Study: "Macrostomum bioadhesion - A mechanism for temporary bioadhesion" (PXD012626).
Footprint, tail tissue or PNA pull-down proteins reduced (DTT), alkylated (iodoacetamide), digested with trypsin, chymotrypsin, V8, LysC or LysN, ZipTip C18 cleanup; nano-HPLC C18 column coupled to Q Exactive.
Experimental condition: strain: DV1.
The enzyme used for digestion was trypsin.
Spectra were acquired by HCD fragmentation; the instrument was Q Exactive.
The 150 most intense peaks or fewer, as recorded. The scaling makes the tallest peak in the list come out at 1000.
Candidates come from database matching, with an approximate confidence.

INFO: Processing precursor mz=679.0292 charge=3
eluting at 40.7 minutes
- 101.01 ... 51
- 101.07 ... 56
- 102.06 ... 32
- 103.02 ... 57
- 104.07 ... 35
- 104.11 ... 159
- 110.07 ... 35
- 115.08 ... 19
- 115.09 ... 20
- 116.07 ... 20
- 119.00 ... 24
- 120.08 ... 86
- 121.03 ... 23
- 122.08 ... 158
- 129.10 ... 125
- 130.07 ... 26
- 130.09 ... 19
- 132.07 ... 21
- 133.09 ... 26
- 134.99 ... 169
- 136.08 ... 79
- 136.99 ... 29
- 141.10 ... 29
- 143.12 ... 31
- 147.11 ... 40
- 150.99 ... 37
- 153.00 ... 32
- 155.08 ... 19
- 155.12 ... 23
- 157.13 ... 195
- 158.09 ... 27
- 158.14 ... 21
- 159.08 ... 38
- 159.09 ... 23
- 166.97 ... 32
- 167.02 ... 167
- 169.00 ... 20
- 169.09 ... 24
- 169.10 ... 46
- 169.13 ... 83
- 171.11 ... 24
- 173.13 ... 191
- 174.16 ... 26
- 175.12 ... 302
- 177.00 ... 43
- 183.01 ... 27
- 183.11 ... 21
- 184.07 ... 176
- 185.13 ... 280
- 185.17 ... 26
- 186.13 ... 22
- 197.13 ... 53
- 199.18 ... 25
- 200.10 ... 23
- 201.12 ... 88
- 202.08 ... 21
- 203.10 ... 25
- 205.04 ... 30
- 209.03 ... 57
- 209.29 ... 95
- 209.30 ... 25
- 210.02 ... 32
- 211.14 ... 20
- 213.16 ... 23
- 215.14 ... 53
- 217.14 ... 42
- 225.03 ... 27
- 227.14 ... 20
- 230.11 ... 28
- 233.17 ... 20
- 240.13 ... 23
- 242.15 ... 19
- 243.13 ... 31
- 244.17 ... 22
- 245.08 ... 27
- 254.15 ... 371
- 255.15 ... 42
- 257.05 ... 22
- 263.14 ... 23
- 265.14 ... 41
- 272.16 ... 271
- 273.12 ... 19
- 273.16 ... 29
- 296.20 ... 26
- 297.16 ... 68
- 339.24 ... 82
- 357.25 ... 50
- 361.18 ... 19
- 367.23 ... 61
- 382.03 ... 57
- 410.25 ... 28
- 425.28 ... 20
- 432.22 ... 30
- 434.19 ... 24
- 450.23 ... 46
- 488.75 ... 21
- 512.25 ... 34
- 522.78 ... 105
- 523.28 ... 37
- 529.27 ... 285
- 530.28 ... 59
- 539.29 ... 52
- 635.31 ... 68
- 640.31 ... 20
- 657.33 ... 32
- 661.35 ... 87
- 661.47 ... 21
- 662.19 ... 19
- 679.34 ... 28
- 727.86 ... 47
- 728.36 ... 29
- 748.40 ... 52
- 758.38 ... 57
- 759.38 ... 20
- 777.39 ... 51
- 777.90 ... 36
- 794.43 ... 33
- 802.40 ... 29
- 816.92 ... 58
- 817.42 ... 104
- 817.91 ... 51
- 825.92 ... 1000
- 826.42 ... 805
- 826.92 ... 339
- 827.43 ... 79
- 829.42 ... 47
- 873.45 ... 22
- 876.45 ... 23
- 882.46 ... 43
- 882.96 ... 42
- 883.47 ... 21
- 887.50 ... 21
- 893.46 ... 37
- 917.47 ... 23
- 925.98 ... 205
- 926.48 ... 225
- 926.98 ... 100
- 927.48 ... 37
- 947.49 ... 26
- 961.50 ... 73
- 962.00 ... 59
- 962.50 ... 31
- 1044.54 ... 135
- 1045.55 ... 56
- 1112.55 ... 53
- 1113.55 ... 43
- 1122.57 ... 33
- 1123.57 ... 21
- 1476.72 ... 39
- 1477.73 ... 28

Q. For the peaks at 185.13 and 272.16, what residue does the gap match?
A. Gap: 87.03 | Match: serine (S) | Residue mass: 87.03

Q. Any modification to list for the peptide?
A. No, nothing to report.

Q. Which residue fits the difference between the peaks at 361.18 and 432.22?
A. The peaks are 71.04 apart, matching alanine (A) with residue mass 71.04.

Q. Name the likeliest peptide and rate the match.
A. LASLPVGREPWATQPAADR - 99%

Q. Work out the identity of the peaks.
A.
- 825.92: y15++
- 826.42: y15++ M+1
- 254.15: b3-H2O
- 826.92: y15++ M+2
- 175.12: y1
- 529.27: y5
- 185.13: b2
- 272.16: b3
- 926.48: y17++ M+1
- 925.98: y17++
- 157.13: a2
- 173.13: internal-SL-CO
- 817.42: y15-NH3++
- 926.98: y17++ M+2
- 201.12: internal-SL
- 169.13: internal-PV-CO
- 827.43: y15++ M+3
- 961.50: y18++
- 297.16: internal-QPA
- 367.23: b4-H2O
- 962.00: y18++ M+1
- 530.28: y5 M+1
- 816.92: y15-H2O++
- 758.38: y7
- 101.07: imm. Q
- 1112.55: y10
- 197.13: internal-PV
- 539.29: internal-PVGRE
- 777.39: y14++
- 817.91: y15-NH3++ M+1
- 727.86: y13++
- 829.42: y8
- 169.10: internal-PA
- 882.46: y16++
- 1113.55: y10 M+1
- 882.96: y16++ M+1
- 255.15: b3-H2O M+1
- 265.14: y5++
- 159.08: internal-AS
- 927.48: y17++ M+3
- 777.90: y14++ M+1
- 512.25: y5-NH3
- 657.33: y6
- 102.06: imm. E
- 962.50: y18++ M+2
- 432.22: y4
- 141.10: internal-PA-CO
- 273.16: b3 M+1
- 728.36: y13++ M+1
- 230.11: internal-TQ
- 410.25: internal-PVGR
- 158.09: y1-NH3
- 159.09: imm. W
- 917.47: y17-NH3++
- 240.13: internal-PAA
- 186.13: b2 M+1
- 244.17: a3
- 883.47: y16++ M+2
- 183.11: internal-SL-H2O
- 158.14: a2 M+1
- 640.31: y6-NH3
- 211.14: internal-LP
- 759.38: y7 M+1
- 361.18: y3
- 273.12: y2-NH3

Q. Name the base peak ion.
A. m/z 825.92 = y15++; the last 15 residues (PVGREPWATQPAADR), charge 2+.